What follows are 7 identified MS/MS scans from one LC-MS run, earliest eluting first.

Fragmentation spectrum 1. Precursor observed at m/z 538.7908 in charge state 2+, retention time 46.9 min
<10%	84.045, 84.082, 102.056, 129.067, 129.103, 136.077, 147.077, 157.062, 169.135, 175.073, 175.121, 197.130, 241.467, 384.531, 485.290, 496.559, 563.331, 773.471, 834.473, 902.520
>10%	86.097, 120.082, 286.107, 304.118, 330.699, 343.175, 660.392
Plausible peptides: {"SSEIPAFIGR": "99%"}
Labelled peaks:
84.05 Imm-E-H2O
86.10 Imm-L/I
102.06 Imm-E
120.08 Imm-F
147.08 a2+
157.06 b2-H2O+
175.07 b2+
175.12 y1+
286.11 b3-H2O+
304.12 b3+
330.70 y6++
563.33 y5+
660.39 y6+
773.47 y7+
902.52 y8+

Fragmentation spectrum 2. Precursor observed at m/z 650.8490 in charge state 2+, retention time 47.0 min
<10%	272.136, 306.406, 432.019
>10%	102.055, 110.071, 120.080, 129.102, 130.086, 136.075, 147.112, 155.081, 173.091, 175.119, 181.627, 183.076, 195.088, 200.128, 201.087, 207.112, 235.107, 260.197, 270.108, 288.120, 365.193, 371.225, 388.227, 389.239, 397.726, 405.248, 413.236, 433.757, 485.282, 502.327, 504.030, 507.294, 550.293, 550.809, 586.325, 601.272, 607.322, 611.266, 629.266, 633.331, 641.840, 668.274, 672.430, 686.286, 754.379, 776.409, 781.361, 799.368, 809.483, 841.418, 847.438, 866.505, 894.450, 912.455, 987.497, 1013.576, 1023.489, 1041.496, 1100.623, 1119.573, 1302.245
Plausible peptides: {"EASFGHGLLEIK": "99%"}
Labelled peaks:
102.06 a1+
110.07 Imm-H
120.08 Imm-F
129.10 y1-H2O+
130.09 y1-NH3+
147.11 y1+
173.09 a2+
183.08 b2-H2O+
195.09 int GH
201.09 b2+
207.11 int SF-CO
235.11 int SF
260.20 y2+
270.11 b3-H2O+
288.12 b3+
365.19 int GHGL
371.23 y3-H2O+
389.24 y3+
405.25 y7++
413.24 int GLLE
433.76 y8++
502.33 y4+
507.29 y9++
550.81 y10++
586.33 y11++
601.27 a6+
611.27 b6-H2O+
629.27 b6+
641.84 parent-H2O++
668.27 b7-H2O+
672.43 y6+
686.29 b7+
781.36 b8-H2O+
799.37 b8+
809.48 y7+
866.51 y8+
894.45 b9-H2O+
912.46 b9+
1013.58 y9+
1023.49 b10-H2O+
1041.50 b10+
1100.62 y10+

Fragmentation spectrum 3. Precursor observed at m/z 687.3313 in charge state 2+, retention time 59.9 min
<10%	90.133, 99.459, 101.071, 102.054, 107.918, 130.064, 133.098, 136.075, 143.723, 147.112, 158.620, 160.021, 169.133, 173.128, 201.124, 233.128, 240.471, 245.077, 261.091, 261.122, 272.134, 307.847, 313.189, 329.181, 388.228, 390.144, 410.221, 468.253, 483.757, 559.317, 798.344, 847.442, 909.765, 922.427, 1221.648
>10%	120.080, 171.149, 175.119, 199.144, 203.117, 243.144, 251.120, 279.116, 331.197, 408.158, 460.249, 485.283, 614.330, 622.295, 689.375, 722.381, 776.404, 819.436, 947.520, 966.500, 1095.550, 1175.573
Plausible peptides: {"FMEFPYVSPTR": "99%"}
Labelled peaks:
102.05 Imm-E
120.08 Imm-F
136.08 Imm-Y
175.12 y1+
233.13 int PY-CO
251.12 a2+
261.09 int ME
261.12 int PY
279.12 b2+
390.14 b3-H2O+
408.16 b3+
410.22 y7++
460.25 y4+
483.76 y8++
559.32 y5+
722.38 y6+
819.44 y7+
966.50 y8+
1095.55 y9+

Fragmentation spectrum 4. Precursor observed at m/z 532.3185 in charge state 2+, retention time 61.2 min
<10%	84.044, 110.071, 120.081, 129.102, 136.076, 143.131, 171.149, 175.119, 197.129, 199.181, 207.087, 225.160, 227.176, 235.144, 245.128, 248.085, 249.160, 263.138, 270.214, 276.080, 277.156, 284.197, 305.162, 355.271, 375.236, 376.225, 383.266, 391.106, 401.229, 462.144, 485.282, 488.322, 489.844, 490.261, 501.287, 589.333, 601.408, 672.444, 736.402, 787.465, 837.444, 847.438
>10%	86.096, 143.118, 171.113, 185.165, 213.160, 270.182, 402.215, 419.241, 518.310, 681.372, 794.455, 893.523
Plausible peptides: {"AVVIYVPFR": "99%"}
Labelled peaks:
86.10 Imm-L/I
120.08 Imm-F
136.08 Imm-Y
143.12 a2+
171.11 b2+
175.12 y1+
185.17 int VI-CO
197.13 int VP
213.16 int VI
235.14 int YV-CO
245.13 int PF
249.16 int IY-CO
263.14 int YV
270.18 b3+
277.16 int IY
305.16 y2-NH3+
355.27 a4+
376.23 int VIY
383.27 b4+
401.23 y3-H2O+
402.22 y3-NH3+
419.24 y3+
501.29 y4-NH3+
518.31 y4+
681.37 y5+
794.46 y6+
893.52 y7+

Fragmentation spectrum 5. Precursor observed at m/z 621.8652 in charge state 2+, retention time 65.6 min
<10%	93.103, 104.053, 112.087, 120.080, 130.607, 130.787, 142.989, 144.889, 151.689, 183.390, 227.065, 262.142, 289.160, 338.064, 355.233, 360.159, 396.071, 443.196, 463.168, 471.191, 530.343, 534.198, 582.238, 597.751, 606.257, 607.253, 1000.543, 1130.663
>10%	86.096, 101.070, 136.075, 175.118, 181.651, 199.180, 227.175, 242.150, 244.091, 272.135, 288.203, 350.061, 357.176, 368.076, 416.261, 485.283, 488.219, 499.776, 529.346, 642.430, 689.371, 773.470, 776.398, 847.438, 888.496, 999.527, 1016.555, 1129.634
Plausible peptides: {"ILQDMILQLR": "99%"}
Labelled peaks:
86.10 Imm-L/I
101.07 Imm-Q
104.05 Imm-M
112.09 Imm-R-NH3
175.12 y1+
199.18 a2+
227.18 b2+
242.15 int LQ
244.09 int QD
288.20 y2+
355.23 b3+
357.18 int LQD
360.16 int DMI
416.26 y3+
488.22 int LQDM
499.78 y8-H2O++
529.35 y4+
642.43 y5+
773.47 y6+
888.50 y7+
999.53 y8-NH3+
1016.56 y8+
1129.63 y9+

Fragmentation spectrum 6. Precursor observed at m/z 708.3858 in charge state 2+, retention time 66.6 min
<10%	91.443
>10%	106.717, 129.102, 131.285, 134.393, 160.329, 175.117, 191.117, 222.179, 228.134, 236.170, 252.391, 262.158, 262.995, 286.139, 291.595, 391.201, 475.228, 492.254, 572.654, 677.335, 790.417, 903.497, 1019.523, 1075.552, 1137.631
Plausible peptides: {"LNLGDLIGQPYGR": "99%"}
Labelled peaks:
175.12 y1+
228.13 b2+
286.14 int LGD
475.23 y4-NH3+
492.25 y4+
677.34 y6+
790.42 y7+
903.50 y8+
1075.55 y10+

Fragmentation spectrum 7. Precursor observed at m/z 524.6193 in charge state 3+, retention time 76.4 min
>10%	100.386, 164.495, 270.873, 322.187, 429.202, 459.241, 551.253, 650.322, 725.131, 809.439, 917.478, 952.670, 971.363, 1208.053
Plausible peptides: {"LGIEEIPGIVNDFR": "90%"}
Labelled peaks:
322.19 y2+
459.24 y8++
551.25 y4+
650.32 y5+
809.44 b8+
917.48 y8+

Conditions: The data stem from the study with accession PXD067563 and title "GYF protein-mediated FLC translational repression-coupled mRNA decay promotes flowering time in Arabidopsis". The specimen is from Arabidopsis thaliana. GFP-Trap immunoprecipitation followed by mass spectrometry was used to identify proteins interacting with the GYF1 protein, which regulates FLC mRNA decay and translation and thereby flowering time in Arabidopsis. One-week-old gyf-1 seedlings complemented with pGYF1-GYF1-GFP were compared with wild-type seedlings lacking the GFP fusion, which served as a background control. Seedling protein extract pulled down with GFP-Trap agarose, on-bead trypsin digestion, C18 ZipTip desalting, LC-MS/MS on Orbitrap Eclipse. The enzyme used for digestion was trypsin. The peptide ions were fragmented by HCD; the mass spectrometer was Orbitrap Eclipse.